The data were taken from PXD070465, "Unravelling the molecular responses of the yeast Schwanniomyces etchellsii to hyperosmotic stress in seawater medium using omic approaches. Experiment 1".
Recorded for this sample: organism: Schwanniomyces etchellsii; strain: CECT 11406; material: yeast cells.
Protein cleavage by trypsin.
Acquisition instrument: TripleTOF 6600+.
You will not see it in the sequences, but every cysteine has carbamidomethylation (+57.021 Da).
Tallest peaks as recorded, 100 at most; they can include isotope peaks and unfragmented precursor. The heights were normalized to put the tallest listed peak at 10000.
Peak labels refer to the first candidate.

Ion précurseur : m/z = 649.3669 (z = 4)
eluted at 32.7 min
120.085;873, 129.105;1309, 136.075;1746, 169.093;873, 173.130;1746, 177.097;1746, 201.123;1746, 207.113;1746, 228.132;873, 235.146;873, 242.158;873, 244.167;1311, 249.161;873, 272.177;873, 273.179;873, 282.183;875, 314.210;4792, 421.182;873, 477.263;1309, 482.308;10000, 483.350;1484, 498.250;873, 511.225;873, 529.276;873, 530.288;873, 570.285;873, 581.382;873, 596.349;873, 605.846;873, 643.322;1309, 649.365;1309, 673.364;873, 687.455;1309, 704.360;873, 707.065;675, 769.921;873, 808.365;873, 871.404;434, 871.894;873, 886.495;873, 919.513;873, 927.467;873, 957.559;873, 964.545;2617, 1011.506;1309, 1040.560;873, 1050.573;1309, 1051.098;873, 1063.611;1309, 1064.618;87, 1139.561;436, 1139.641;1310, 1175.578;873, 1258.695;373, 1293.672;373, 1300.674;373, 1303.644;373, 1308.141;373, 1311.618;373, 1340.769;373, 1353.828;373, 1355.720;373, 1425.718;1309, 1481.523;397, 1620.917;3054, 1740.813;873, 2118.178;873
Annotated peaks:
  272.177 y2 +PR
  482.308 y4 +PL
  581.382 y5 +V
  1620.917 y15
  2118.178 y20
  201.123 b2 +SI
  314.210 b3 +I
  477.263 b4 +Y
  1050.573 y20-H2O++
  1051.098 y20-NH3++
  173.130 a2
  649.365 precursor++++
  282.183 int. PAL
  136.075 immonium Y
Candidate: SIIYPALDTPSTLDKGDLIVPLPR
Certainty: 90%
Molecular formula: C119H196N28O36 | Explained intensity: 40% | Cleavages seen: 7 of 23 | Neutral mass: 2593.438 Da | Residues the ladder does not order: S1-I2, P5-T9, P10-I19, P21-L22, P23-R24